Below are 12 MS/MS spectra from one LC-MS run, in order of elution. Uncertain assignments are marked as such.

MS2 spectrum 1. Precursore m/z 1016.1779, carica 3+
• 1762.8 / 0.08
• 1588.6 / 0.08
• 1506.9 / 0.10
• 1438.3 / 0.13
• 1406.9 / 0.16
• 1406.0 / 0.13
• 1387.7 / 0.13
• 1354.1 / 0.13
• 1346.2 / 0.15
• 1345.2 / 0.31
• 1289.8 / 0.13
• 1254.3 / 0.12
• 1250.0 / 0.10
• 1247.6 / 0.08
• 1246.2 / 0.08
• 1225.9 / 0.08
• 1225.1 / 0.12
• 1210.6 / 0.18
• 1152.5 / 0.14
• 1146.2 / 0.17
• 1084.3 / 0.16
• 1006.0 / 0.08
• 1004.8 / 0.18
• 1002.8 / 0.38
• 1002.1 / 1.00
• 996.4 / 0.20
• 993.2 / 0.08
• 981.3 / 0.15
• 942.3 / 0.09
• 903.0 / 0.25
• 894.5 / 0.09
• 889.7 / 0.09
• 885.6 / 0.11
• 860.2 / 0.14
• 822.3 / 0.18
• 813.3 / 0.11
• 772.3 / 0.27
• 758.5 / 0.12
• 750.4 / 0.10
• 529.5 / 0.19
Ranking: {"[+43.0058]-LAIEAGFHHIDSAHVYNNEEQVGLAIR": "doubtful, 30%"}
Identified fragments:
• 1762.8 / 0.08 [none]
• 1588.6 / 0.08 [none]
• 1506.9 / 0.10 [none]
• 1438.3 / 0.13 [none]
• 1406.9 / 0.16 [none]
• 1406.0 / 0.13 [y12 or b13]
• 1387.7 / 0.13 [none]
• 1354.1 / 0.13 [y24^2]
• 1346.2 / 0.15 [none]
• 1345.2 / 0.31 [none]
• 1289.8 / 0.13 [none]
• 1254.3 / 0.12 [none]
• 1250.0 / 0.10 [none]
• 1247.6 / 0.08 [b11]
• 1246.2 / 0.08 [none]
• 1225.9 / 0.08 [none]
• 1225.1 / 0.12 [y21^2]
• 1210.6 / 0.18 [none]
• 1152.5 / 0.14 [none]
• 1146.2 / 0.17 [b20^2]
• 1084.3 / 0.16 [none]
• 1006.0 / 0.08 [none]
• 1004.8 / 0.18 [none]
• 1002.8 / 0.38 [none]
• 1002.1 / 1.00 [none]
• 996.4 / 0.20 [none]
• 993.2 / 0.08 [none]
• 981.3 / 0.15 [none]
• 942.3 / 0.09 [none]
• 903.0 / 0.25 [b16^2 or y24^3]
• 894.5 / 0.09 [none]
• 889.7 / 0.09 [none]
• 885.6 / 0.11 [y8]
• 860.2 / 0.14 [y23^3]
• 822.3 / 0.18 [none]
• 813.3 / 0.11 [none]
• 772.3 / 0.27 [b14^2]
• 758.5 / 0.12 [none]
• 750.4 / 0.10 [none]
• 529.5 / 0.19 [y5]

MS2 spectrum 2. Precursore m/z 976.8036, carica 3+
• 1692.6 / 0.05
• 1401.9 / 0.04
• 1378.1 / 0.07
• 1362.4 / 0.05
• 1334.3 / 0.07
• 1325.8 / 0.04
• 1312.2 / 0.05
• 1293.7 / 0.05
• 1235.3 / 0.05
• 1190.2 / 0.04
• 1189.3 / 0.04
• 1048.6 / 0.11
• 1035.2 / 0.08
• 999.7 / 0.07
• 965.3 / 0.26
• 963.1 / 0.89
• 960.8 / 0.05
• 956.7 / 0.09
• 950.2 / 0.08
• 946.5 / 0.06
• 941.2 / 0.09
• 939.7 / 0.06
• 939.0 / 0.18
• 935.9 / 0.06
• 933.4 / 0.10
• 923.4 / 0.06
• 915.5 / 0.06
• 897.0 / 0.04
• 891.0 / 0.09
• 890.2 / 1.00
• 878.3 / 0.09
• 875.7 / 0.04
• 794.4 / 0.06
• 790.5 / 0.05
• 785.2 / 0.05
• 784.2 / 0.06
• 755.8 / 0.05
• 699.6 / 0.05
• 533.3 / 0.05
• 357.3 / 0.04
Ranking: {"[+43.0058]-AFPSDHYAIESQLQLHGLNIEESMR": "doubtful, 30%"}
Identified fragments:
• 1692.6 / 0.05 [none]
• 1401.9 / 0.04 [none]
• 1378.1 / 0.07 [none]
• 1362.4 / 0.05 [none]
• 1334.3 / 0.07 [y23^2]
• 1325.8 / 0.04 [none]
• 1312.2 / 0.05 [b23^2]
• 1293.7 / 0.05 [none]
• 1235.3 / 0.05 [none]
• 1190.2 / 0.04 [none]
• 1189.3 / 0.04 [none]
• 1048.6 / 0.11 [y9]
• 1035.2 / 0.08 [none]
• 999.7 / 0.07 [none]
• 965.3 / 0.26 [none]
• 963.1 / 0.89 [none]
• 960.8 / 0.05 [none]
• 956.7 / 0.09 [none]
• 950.2 / 0.08 [none]
• 946.5 / 0.06 [none]
• 941.2 / 0.09 [b16^2]
• 939.7 / 0.06 [none]
• 939.0 / 0.18 [y24^3]
• 935.9 / 0.06 [none]
• 933.4 / 0.10 [y16-18^2 or y24-17^3]
• 923.4 / 0.06 [none]
• 915.5 / 0.06 [none]
• 897.0 / 0.04 [none]
• 891.0 / 0.09 [none]
• 890.2 / 1.00 [y23^3]
• 878.3 / 0.09 [y7]
• 875.7 / 0.04 [none]
• 794.4 / 0.06 [none]
• 790.5 / 0.05 [none]
• 785.2 / 0.05 [none]
• 784.2 / 0.06 [none]
• 755.8 / 0.05 [none]
• 699.6 / 0.05 [none]
• 533.3 / 0.05 [a5]
• 357.3 / 0.04 [none]

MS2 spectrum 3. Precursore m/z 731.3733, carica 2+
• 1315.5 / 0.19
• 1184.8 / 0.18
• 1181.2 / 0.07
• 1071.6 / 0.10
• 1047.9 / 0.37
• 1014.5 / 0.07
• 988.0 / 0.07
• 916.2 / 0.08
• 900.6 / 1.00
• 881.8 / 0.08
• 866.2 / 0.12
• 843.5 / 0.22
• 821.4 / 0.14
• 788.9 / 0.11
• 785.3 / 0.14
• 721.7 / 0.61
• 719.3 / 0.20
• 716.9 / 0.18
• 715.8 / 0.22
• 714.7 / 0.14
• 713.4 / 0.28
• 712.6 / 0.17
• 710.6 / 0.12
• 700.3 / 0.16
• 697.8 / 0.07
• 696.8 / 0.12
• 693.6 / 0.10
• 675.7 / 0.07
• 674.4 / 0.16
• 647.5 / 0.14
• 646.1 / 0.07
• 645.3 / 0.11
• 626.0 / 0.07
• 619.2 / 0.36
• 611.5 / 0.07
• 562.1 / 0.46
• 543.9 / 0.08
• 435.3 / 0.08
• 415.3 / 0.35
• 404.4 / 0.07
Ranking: {"[+43.0058]-EEIFGPVQQIMK": "fairly confident, 90%"}
Theoretical neutral mass: 1460.7334 Da; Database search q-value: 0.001; Protein match: Aldehyde dehydrogenase 1A1 (ALDH1A1, P00352)
Identified fragments:
• 1315.5 / 0.19 [b11]
• 1184.8 / 0.18 [b10]
• 1181.2 / 0.07 [none]
• 1071.6 / 0.10 [b9]
• 1047.9 / 0.37 [y9]
• 1014.5 / 0.07 [none]
• 988.0 / 0.07 [none]
• 916.2 / 0.08 [none]
• 900.6 / 1.00 [y8]
• 881.8 / 0.08 [none]
• 866.2 / 0.12 [none]
• 843.5 / 0.22 [y7]
• 821.4 / 0.14 [none]
• 788.9 / 0.11 [none]
• 785.3 / 0.14 [none]
• 721.7 / 0.61 [none]
• 719.3 / 0.20 [none]
• 716.9 / 0.18 [none]
• 715.8 / 0.22 [none]
• 714.7 / 0.14 [none]
• 713.4 / 0.28 [none]
• 712.6 / 0.17 [none]
• 710.6 / 0.12 [none]
• 700.3 / 0.16 [none]
• 697.8 / 0.07 [none]
• 696.8 / 0.12 [none]
• 693.6 / 0.10 [none]
• 675.7 / 0.07 [none]
• 674.4 / 0.16 [none]
• 647.5 / 0.14 [y5]
• 646.1 / 0.07 [none]
• 645.3 / 0.11 [y11^2]
• 626.0 / 0.07 [none]
• 619.2 / 0.36 [b5]
• 611.5 / 0.07 [none]
• 562.1 / 0.46 [b4]
• 543.9 / 0.08 [none]
• 435.3 / 0.08 [none]
• 415.3 / 0.35 [b3]
• 404.4 / 0.07 [none]

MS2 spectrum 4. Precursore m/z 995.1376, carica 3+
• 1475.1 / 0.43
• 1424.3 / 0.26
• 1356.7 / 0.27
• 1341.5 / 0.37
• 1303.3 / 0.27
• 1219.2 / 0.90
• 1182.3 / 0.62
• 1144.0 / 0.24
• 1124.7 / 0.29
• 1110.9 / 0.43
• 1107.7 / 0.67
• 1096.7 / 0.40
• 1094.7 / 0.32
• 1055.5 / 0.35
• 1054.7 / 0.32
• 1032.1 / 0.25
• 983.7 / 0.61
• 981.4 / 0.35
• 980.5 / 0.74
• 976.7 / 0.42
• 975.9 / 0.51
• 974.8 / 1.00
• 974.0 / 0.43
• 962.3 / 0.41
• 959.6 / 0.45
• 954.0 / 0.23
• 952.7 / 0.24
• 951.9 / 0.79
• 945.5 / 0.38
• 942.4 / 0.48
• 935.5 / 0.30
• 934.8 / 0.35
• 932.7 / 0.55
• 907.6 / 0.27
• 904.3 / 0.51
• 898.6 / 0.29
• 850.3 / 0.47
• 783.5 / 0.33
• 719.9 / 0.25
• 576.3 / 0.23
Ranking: unidentified

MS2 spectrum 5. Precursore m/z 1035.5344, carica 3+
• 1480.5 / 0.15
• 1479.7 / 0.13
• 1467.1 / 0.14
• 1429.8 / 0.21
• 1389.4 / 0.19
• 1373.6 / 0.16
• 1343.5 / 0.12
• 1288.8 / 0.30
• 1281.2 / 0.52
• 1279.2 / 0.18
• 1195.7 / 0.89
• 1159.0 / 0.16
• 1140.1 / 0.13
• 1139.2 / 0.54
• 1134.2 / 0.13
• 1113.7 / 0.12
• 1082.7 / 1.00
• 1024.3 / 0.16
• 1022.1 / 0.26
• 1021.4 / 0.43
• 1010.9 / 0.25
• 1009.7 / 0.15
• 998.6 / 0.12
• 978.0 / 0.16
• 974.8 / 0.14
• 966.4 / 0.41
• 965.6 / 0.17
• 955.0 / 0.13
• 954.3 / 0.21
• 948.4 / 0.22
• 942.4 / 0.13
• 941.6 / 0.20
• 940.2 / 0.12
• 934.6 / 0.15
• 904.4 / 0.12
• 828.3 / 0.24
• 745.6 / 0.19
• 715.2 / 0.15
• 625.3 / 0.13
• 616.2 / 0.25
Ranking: {"[+43.0058]-EGDSIAVILFSGVHFYTGQHFNIPAITK": "doubtful, 35%"}
Identified fragments:
• 1480.5 / 0.15 [none]
• 1479.7 / 0.13 [b27^2]
• 1467.1 / 0.14 [y27^2]
• 1429.8 / 0.21 [none]
• 1389.4 / 0.19 [none]
• 1373.6 / 0.16 [none]
• 1343.5 / 0.12 [none]
• 1288.8 / 0.30 [b23^2]
• 1281.2 / 0.52 [y23^2]
• 1279.2 / 0.18 [none]
• 1195.7 / 0.89 [y21^2]
• 1159.0 / 0.16 [none]
• 1140.1 / 0.13 [none]
• 1139.2 / 0.54 [y20^2]
• 1134.2 / 0.13 [none]
• 1113.7 / 0.12 [none]
• 1082.7 / 1.00 [y19^2]
• 1024.3 / 0.16 [none]
• 1022.1 / 0.26 [none]
• 1021.4 / 0.43 [none]
• 1010.9 / 0.25 [none]
• 1009.7 / 0.15 [none]
• 998.6 / 0.12 [none]
• 978.0 / 0.16 [none]
• 974.8 / 0.14 [none]
• 966.4 / 0.41 [none]
• 965.6 / 0.17 [y17^2]
• 955.0 / 0.13 [none]
• 954.3 / 0.21 [none]
• 948.4 / 0.22 [none]
• 942.4 / 0.13 [none]
• 941.6 / 0.20 [b9]
• 940.2 / 0.12 [b17^2]
• 934.6 / 0.15 [none]
• 904.4 / 0.12 [none]
• 828.3 / 0.24 [b8]
• 745.6 / 0.19 [y13^2]
• 715.2 / 0.15 [b7]
• 625.3 / 0.13 [y6-17 or y16^3]
• 616.2 / 0.25 [b6]

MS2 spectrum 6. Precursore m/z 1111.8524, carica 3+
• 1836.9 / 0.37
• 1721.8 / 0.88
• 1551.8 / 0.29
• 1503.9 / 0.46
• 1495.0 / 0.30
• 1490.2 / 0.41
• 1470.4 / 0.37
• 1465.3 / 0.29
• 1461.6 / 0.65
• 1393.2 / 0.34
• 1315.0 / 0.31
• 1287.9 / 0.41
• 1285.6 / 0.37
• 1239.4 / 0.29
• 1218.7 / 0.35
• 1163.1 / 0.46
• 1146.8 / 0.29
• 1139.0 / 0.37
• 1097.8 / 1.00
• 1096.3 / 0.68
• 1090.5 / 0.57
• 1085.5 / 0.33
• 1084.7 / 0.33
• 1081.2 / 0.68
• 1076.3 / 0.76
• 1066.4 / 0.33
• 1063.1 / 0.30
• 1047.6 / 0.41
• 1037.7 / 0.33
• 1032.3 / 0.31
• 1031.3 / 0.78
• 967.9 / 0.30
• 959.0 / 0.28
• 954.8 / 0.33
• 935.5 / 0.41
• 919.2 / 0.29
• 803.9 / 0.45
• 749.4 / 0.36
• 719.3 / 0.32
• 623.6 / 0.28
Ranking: unidentified

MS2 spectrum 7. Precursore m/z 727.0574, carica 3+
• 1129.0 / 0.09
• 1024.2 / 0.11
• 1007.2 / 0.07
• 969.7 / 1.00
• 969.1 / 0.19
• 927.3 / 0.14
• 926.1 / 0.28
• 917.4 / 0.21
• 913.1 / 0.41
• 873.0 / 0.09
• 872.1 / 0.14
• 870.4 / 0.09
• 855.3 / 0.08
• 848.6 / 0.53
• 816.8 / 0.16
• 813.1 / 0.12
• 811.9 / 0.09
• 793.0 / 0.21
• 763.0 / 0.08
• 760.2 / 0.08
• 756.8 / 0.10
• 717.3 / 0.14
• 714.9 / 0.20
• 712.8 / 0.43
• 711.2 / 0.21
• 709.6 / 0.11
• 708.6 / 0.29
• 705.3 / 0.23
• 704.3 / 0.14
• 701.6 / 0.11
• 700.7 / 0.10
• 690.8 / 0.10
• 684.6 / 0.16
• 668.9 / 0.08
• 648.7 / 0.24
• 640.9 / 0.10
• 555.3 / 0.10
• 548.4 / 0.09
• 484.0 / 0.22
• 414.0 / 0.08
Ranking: {"[+43.0058]-VVIEAC[+57.0215]DELGIILAHTNLR": "doubtful, 35%"}
Identified fragments:
• 1129.0 / 0.09 [none]
• 1024.2 / 0.11 [none]
• 1007.2 / 0.07 [none]
• 969.7 / 1.00 [y17^2]
• 969.1 / 0.19 [none]
• 927.3 / 0.14 [none]
• 926.1 / 0.28 [none]
• 917.4 / 0.21 [none]
• 913.1 / 0.41 [y16^2]
• 873.0 / 0.09 [none]
• 872.1 / 0.14 [none]
• 870.4 / 0.09 [none]
• 855.3 / 0.08 [none]
• 848.6 / 0.53 [y15^2]
• 816.8 / 0.16 [none]
• 813.1 / 0.12 [y14^2]
• 811.9 / 0.09 [none]
• 793.0 / 0.21 [none]
• 763.0 / 0.08 [none]
• 760.2 / 0.08 [none]
• 756.8 / 0.10 [none]
• 717.3 / 0.14 [none]
• 714.9 / 0.20 [none]
• 712.8 / 0.43 [none]
• 711.2 / 0.21 [y6]
• 709.6 / 0.11 [none]
• 708.6 / 0.29 [none]
• 705.3 / 0.23 [none]
• 704.3 / 0.14 [none]
• 701.6 / 0.11 [none]
• 700.7 / 0.10 [none]
• 690.8 / 0.10 [none]
• 684.6 / 0.16 [none]
• 668.9 / 0.08 [none]
• 648.7 / 0.24 [none]
• 640.9 / 0.10 [none]
• 555.3 / 0.10 [b5]
• 548.4 / 0.09 [none]
• 484.0 / 0.22 [b4]
• 414.0 / 0.08 [none]

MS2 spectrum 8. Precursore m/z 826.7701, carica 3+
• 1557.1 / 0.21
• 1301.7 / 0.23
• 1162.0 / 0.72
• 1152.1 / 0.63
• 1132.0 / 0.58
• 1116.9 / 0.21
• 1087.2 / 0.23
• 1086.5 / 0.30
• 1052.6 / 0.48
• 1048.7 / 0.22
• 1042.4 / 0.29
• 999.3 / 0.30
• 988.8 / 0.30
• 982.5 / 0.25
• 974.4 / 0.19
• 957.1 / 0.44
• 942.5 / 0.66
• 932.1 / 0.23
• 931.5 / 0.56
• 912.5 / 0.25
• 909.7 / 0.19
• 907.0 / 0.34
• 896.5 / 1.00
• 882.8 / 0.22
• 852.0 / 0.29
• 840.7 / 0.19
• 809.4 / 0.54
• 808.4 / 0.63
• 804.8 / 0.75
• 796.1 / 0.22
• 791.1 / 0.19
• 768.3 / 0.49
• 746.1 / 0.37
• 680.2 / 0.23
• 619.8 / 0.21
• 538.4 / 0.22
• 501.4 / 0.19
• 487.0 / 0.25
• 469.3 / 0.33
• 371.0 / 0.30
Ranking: no peptide assigned

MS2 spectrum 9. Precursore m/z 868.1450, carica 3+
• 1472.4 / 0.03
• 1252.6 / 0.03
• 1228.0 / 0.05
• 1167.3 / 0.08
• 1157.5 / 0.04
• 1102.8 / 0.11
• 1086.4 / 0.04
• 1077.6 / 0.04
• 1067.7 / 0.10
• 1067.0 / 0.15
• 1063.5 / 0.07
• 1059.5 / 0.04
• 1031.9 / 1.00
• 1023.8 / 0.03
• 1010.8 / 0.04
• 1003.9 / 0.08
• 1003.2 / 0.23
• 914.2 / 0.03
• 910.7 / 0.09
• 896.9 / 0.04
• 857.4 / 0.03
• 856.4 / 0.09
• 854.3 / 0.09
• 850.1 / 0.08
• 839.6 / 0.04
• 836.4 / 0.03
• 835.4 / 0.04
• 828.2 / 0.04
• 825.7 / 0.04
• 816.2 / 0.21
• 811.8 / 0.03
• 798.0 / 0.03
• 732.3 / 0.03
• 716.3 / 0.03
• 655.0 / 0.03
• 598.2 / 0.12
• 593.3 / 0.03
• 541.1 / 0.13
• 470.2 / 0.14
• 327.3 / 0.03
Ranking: {"[+43.0058]-ILEAAGGQIIIDGVDIASIGLHDLR": "doubtful, 35%"}
Identified fragments:
• 1472.4 / 0.03 [none]
• 1252.6 / 0.03 [none]
• 1228.0 / 0.05 [none]
• 1167.3 / 0.08 [y23^2]
• 1157.5 / 0.04 [none]
• 1102.8 / 0.11 [y22^2]
• 1086.4 / 0.04 [none]
• 1077.6 / 0.04 [y10-17]
• 1067.7 / 0.10 [none]
• 1067.0 / 0.15 [y21^2]
• 1063.5 / 0.07 [none]
• 1059.5 / 0.04 [none]
• 1031.9 / 1.00 [y20^2 or b21^2]
• 1023.8 / 0.03 [none]
• 1010.8 / 0.04 [none]
• 1003.9 / 0.08 [none]
• 1003.2 / 0.23 [y19^2]
• 914.2 / 0.03 [none]
• 910.7 / 0.09 [y17^2]
• 896.9 / 0.04 [none]
• 857.4 / 0.03 [none]
• 856.4 / 0.09 [none]
• 854.3 / 0.09 [y16^2]
• 850.1 / 0.08 [none]
• 839.6 / 0.04 [none]
• 836.4 / 0.03 [none]
• 835.4 / 0.04 [none]
• 828.2 / 0.04 [none]
• 825.7 / 0.04 [none]
• 816.2 / 0.21 [y24^3]
• 811.8 / 0.03 [none]
• 798.0 / 0.03 [none]
• 732.3 / 0.03 [none]
• 716.3 / 0.03 [none]
• 655.0 / 0.03 [y12^2]
• 598.2 / 0.12 [b6]
• 593.3 / 0.03 [none]
• 541.1 / 0.13 [b5]
• 470.2 / 0.14 [b4]
• 327.3 / 0.03 [y5^2]

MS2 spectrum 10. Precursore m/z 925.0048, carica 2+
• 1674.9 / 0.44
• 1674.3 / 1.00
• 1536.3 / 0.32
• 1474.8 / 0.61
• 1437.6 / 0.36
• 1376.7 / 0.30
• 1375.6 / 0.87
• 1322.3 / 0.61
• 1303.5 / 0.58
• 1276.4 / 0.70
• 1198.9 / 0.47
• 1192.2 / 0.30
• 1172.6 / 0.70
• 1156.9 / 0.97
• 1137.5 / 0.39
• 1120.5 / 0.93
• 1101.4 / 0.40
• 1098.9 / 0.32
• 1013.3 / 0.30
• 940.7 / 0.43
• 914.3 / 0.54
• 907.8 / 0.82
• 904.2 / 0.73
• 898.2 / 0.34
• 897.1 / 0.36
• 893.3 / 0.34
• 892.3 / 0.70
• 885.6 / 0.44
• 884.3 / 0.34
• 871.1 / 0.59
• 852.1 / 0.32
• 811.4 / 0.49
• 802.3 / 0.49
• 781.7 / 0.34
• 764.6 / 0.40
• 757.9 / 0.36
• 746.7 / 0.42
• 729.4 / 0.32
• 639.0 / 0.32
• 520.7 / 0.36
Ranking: unknown

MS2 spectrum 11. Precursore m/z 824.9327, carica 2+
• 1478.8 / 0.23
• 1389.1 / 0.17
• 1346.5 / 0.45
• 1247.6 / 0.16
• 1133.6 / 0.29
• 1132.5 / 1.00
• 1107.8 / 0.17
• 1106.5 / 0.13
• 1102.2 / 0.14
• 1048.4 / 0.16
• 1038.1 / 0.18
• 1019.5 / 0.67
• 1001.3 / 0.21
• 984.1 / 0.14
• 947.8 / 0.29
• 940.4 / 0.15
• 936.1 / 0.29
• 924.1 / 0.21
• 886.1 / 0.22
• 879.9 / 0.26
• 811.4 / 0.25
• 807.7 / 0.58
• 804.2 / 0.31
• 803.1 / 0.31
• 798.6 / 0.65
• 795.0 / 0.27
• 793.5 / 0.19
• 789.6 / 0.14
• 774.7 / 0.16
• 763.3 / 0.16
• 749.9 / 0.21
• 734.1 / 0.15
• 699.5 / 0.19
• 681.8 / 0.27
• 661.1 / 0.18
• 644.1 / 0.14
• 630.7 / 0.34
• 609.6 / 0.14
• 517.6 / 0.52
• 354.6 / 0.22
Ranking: {"[+43.0058]-IMALFDVWIDVQR": "fairly confident, 90%"}
Theoretical neutral mass: 1647.8443 Da; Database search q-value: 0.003; Protein match: Cytoplasmic dynein 1 heavy chain 1 (DYNC1H1, Q14204)
Identified fragments:
• 1478.8 / 0.23 [none]
• 1389.1 / 0.17 [none]
• 1346.5 / 0.45 [b11]
• 1247.6 / 0.16 [b10]
• 1133.6 / 0.29 [b9 isotope]
• 1132.5 / 1.00 [b9]
• 1107.8 / 0.17 [none]
• 1106.5 / 0.13 [none]
• 1102.2 / 0.14 [none]
• 1048.4 / 0.16 [none]
• 1038.1 / 0.18 [none]
• 1019.5 / 0.67 [b8]
• 1001.3 / 0.21 [none]
• 984.1 / 0.14 [none]
• 947.8 / 0.29 [none]
• 940.4 / 0.15 [none]
• 936.1 / 0.29 [none]
• 924.1 / 0.21 [none]
• 886.1 / 0.22 [none]
• 879.9 / 0.26 [none]
• 811.4 / 0.25 [none]
• 807.7 / 0.58 [none]
• 804.2 / 0.31 [none]
• 803.1 / 0.31 [none]
• 798.6 / 0.65 [none]
• 795.0 / 0.27 [none]
• 793.5 / 0.19 [none]
• 789.6 / 0.14 [none]
• 774.7 / 0.16 [none]
• 763.3 / 0.16 [none]
• 749.9 / 0.21 [none]
• 734.1 / 0.15 [b6]
• 699.5 / 0.19 [none]
• 681.8 / 0.27 [none]
• 661.1 / 0.18 [none]
• 644.1 / 0.14 [none]
• 630.7 / 0.34 [y5]
• 609.6 / 0.14 [none]
• 517.6 / 0.52 [y4]
• 354.6 / 0.22 [none]

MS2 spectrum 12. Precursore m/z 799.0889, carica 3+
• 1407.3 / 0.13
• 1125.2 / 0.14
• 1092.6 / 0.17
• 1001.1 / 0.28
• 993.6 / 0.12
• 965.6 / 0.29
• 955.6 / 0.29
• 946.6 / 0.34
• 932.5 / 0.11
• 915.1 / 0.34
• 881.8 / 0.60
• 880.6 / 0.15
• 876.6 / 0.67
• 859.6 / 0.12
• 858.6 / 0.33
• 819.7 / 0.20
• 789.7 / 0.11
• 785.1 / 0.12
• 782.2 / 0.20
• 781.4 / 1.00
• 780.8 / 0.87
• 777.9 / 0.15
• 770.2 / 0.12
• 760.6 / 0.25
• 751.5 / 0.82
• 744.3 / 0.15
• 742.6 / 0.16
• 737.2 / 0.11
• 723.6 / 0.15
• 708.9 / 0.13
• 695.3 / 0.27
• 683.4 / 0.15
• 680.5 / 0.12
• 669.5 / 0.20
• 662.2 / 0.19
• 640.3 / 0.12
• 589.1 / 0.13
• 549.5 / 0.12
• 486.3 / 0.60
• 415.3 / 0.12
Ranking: {"[+43.0058]-GFFATLVDVVVQSLGDAFPELK": "doubtful, 25%"}
Identified fragments:
• 1407.3 / 0.13 [none]
• 1125.2 / 0.14 [b21^2]
• 1092.6 / 0.17 [b10]
• 1001.1 / 0.28 [y19^2]
• 993.6 / 0.12 [b9]
• 965.6 / 0.29 [y18^2 or a9]
• 955.6 / 0.29 [b18^2]
• 946.6 / 0.34 [b18-18^2]
• 932.5 / 0.11 [none]
• 915.1 / 0.34 [y17^2]
• 881.8 / 0.60 [b17^2]
• 880.6 / 0.15 [none]
• 876.6 / 0.67 [y8]
• 859.6 / 0.12 [none]
• 858.6 / 0.33 [y16^2]
• 819.7 / 0.20 [y7]
• 789.7 / 0.11 [none]
• 785.1 / 0.12 [none]
• 782.2 / 0.20 [none]
• 781.4 / 1.00 [none]
• 780.8 / 0.87 [none]
• 777.9 / 0.15 [none]
• 770.2 / 0.12 [none]
• 760.6 / 0.25 [b14^2]
• 751.5 / 0.82 [y14^2 or b14-18^2]
• 744.3 / 0.15 [none]
• 742.6 / 0.16 [y14-18^2]
• 737.2 / 0.11 [none]
• 723.6 / 0.15 [none]
• 708.9 / 0.13 [none]
• 695.3 / 0.27 [b13-18^2]
• 683.4 / 0.15 [none]
• 680.5 / 0.12 [b6]
• 669.5 / 0.20 [none]
• 662.2 / 0.19 [none]
• 640.3 / 0.12 [none]
• 589.1 / 0.13 [none]
• 549.5 / 0.12 [b5-18]
• 486.3 / 0.60 [y4]
• 415.3 / 0.12 [none]

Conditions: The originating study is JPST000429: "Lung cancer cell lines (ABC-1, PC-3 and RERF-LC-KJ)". The analysed material came from Homo sapiens. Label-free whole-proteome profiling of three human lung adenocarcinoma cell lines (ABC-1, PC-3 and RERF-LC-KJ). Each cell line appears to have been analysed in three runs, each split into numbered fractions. Digest: trypsin. Fragment spectra were generated by CID and measured on LTQ Orbitrap. Fragment tolerance: 0.5 m/z.